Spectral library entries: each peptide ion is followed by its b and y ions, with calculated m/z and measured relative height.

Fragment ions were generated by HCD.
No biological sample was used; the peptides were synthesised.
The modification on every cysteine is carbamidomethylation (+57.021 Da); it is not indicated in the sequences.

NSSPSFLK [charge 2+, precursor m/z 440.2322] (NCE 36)
<pre>
'147.11': 60 [y1]
'202.08': 41 [b2]
'260.20': 60 [y2]
'296.18': 36 [y5 2+]
'407.27': 38 [y3]
'494.30': 47 [y4]
'591.35': 100 [y5]
'678.38': 24 [y6]
'765.41': 15 [y7]
</pre>

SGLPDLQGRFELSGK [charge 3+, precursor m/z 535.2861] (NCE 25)
<pre>
'145.06': 2 [b2]
'147.11': 1 [y1]
'204.13': 1 [y2]
'258.14': 9 [b3]
'291.17': 1 [y3]
'355.20': 1 [b4]
'404.25': 1 [y4]
'418.73': 1 [y7 2+]
'447.25': 1 [y8 2+]
'462.75': 1 [b9 2+]
'470.22': 1 [b5]
'511.27': 1 [y9 2+]
'533.29': 1 [y5]
'567.82': 6 [y10 2+]
'583.31': 1 [b6]
'600.80': 1 [b11 2+]
'625.33': 4 [y11 2+]
'657.35': 1 [b12 2+]
'673.86': 100 [y12 2+]
'711.37': 1 [b7]
'730.40': 2 [y13 2+]
'758.91': 2 [y14 2+]
'836.46': 1 [y7]
'893.48': 1 [y8]
'1021.54': 1 [y9]
'1134.63': 1 [y10]
'1200.60': 1 [b11]
'1249.65': 1 [y11]
</pre>

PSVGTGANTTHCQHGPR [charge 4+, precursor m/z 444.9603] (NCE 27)
<pre>
'175.12': 2 [y1]
'185.09': 31 [b2]
'233.63': 2 [y4 2+]
'272.17': 4 [y2]
'284.16': 8 [b3]
'297.80': 5 [y7 3+]
'329.19': 22 [y3]
'331.49': 5 [y8 3+]
'341.18': 5 [b4]
'365.17': 10 [y9 3+]
'377.67': 9 [y6 2+]
'403.18': 25 [y10 3+]
'426.86': 11 [y11 3+]
'442.23': 5 [b5]
'445.87': 15 [y12 3+]
'446.20': 68 [y7 2+]
'466.25': 8 [y4]
'479.55': 14 [y13 3+]
'483.55': 4 [b14 3+]
'496.73': 53 [y8 2+]
'498.56': 23 [y14 3+]
'499.25': 24 [b6]
'531.58': 13 [y15 3+]
'547.25': 52 [y9 2+]
'560.59': 9 [y16 3+]
'570.29': 11 [b7]
'594.31': 3 [y5]
'604.27': 71 [y10 2+]
'639.79': 12 [y11 2+]
'668.30': 51 [y12 2+]
'684.33': 7 [b8]
'718.83': 17 [y13 2+]
'747.34': 100 [y14 2+]
'754.34': 11 [y6]
'891.40': 4 [y7]
</pre>

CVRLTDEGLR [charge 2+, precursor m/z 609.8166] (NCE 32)
<pre>
'175.12': 56 [y1]
'260.11': 9 [b2]
'288.20': 3 [y2]
'345.22': 25 [y3]
'416.21': 9 [b3]
'474.27': 100 [y4]
'589.29': 5 [y5]
'690.34': 10 [y6]
'745.37': 70 [b6]
'803.43': 20 [y7]
'874.41': 13 [b7]
'931.43': 17 [b8]
'1044.51': 11 [b9]
</pre>